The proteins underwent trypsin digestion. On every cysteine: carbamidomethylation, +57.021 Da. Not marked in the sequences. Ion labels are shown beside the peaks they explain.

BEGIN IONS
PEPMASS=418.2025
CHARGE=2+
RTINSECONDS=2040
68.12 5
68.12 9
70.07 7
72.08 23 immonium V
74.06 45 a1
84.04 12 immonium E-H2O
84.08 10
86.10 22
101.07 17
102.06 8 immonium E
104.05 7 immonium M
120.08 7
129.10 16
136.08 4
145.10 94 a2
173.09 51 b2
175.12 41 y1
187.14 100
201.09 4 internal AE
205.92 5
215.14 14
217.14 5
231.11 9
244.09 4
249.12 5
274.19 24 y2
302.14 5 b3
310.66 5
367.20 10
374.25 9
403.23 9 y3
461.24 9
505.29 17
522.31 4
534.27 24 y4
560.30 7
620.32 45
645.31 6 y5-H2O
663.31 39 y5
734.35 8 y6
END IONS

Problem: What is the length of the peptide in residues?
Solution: 7 residues in total.

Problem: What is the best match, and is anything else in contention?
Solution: TAEMEVR (high)

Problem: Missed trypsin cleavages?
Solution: No, none.

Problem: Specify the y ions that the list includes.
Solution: y1, y2, y3, y4, y5 and y6.